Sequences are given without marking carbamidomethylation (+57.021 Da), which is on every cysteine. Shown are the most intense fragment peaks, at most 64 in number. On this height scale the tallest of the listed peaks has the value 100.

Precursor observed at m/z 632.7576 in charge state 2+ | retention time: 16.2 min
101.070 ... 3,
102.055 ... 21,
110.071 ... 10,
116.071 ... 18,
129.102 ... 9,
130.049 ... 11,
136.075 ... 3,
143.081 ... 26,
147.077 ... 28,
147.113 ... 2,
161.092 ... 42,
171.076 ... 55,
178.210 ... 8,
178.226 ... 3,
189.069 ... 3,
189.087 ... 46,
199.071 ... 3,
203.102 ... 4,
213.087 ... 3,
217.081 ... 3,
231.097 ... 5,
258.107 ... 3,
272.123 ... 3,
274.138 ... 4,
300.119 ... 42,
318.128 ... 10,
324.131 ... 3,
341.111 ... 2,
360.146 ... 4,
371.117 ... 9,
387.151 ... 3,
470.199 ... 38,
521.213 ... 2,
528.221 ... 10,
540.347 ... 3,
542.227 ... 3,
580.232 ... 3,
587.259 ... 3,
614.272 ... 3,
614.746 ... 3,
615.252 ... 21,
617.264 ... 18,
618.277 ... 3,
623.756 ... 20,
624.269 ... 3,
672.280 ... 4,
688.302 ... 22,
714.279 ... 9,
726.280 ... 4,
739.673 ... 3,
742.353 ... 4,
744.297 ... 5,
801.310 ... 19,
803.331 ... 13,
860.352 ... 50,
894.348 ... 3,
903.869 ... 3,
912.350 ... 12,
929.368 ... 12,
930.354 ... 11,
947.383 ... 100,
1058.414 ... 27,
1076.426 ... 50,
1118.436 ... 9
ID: STESGDAFHGEQ
Certainty: near certain
Chemical formula: C51H73N15O23; Theoretical neutral mass: 1263.5004 Da; Error: +0.2 ppm; Share of listed intensity explained: 76%; Bond coverage: 8 of 11; Precursor neutral mass: 1263.501 Da; Specificity: one end was not made by the enzyme
Interpreted peaks: 101.07 Imm-Q, 102.06 Imm-E, 110.07 Imm-H, 130.05 y1-17, 147.08 y1, 161.09 a2, 171.08 b2-18, 189.09 b2, 199.07 internal ES-18, 203.10 internal TE-28, 213.09 internal TE-18, 217.08 internal ES, 231.10 internal TE, 258.11 y2-18, 300.12 b3-18, 318.13 b3, 324.13 internal HGE, 387.15 b4-18, 470.20 y4, 580.23 y11-18^2+, 617.26 y5, 618.28 y5 iso1, 623.76 p-18^2+, 624.27 p-18^2+ iso1, 688.30 y6, 803.33 y7, 860.35 y8, 929.37 y9-18, 930.35 y9-17, 947.38 y9, 1058.41 y10-18, 1076.43 y10, 1118.44 b11

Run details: Sample conditions: run type: standard; material: synthetic tryptic peptide pool. For these measurements the instrument was Orbitrap Fusion ETD and fragmentation was done by HCD. The sample consists of synthetic peptides.